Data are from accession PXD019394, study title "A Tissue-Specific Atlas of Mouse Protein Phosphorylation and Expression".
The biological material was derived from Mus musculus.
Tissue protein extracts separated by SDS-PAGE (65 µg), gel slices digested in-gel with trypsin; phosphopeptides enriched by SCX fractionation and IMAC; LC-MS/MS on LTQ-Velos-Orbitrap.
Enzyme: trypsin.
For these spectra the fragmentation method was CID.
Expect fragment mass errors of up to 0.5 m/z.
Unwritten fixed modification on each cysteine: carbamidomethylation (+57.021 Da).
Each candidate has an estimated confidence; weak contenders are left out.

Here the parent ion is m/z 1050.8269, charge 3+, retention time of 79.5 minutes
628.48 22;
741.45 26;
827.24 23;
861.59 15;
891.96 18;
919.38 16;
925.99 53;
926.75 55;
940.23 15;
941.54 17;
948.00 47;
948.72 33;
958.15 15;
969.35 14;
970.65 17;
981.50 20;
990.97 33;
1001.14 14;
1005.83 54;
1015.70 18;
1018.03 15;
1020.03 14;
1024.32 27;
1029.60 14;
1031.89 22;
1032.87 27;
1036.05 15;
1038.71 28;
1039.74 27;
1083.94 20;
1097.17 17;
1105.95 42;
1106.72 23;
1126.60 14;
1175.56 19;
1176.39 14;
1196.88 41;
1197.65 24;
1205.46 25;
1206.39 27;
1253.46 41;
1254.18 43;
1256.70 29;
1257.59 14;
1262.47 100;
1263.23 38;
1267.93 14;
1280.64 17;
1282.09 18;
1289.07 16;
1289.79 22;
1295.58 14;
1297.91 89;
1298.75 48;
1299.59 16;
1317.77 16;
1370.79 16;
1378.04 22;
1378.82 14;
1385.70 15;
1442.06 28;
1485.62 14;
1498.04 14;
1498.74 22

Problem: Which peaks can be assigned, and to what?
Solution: {"741.45": "y6", "827.24": "b15++", "941.54": "y8", "948.00": "b17++", "1005.83": "b18++", "1083.94": "y19++", "1105.95": "b20++", "1175.56": "y21++", "1205.46": "b22++", "1256.70": "y11", "1257.59": "y11 13C", "1262.47": "b23++", "1282.09": "y23++", "1297.91": "b24++", "1378.04": "b25++", "1442.06": "b26++", "1498.74": "y13"}

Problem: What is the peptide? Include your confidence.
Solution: ANCNEIVLASTHDVQELDVTSLLACQSY
Confidence: almost certain, 99%

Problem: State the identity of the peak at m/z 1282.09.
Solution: The peak at m/z 1282.09 is the ion y23++, which here means the last 23 residues (IVLASTHDVQELDVTSLLACQSY), charge 2+.

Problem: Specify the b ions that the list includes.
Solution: b15, b17, b18, b20, b22, b23, b24, b25 and b26.

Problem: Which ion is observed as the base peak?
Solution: Ion b23++ is the peak at m/z 1262.47: the first 23 residues (ANCNEIVLASTHDVQELDVTSLL), charge 2+.